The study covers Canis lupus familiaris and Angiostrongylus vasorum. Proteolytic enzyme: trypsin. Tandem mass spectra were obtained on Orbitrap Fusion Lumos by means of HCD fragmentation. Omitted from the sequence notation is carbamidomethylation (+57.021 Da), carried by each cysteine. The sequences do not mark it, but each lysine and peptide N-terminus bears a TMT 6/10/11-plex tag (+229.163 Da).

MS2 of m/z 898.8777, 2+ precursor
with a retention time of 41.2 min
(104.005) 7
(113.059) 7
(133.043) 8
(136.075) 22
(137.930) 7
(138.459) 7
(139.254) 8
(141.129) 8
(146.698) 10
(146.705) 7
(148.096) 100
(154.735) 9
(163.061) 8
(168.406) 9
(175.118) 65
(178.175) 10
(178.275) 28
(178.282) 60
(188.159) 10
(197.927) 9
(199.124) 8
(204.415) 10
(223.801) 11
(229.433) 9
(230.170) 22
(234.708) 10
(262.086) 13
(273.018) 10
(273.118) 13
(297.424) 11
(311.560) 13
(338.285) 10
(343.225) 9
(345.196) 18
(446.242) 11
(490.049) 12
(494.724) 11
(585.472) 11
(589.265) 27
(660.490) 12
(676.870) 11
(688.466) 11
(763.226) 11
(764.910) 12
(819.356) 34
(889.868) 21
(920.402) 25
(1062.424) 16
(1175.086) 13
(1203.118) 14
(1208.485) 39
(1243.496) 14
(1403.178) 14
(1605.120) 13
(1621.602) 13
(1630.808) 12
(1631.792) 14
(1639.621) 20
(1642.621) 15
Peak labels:
y1: 175.118
y9: 1208.485
b5: 819.356
b3: 589.265
b6: 920.402
cleaved tag: 230.170
imm Y: 136.075
prec-H2O^2+: 889.868
b1: 345.196
b7-H2O: 1062.424
b8: 1243.496
y2-NH3: 273.118
a2: 446.242
imm C(cam): 133.043
Candidates, best first:
1) DEDTETCYTYDR (0.99)
PTMs: only the fixed ones
Chemical formula: C71[13C]4H110N17[15N]O31S
Calculated monoisotopic mass: 1795.7410 Da
Precursor error: -0.1 ppm
Share of listed intensity explained: 35%
Bond coverage: 6 of 11
Measured neutral mass: 1795.741 Da
Specificity: one end was not made by the enzyme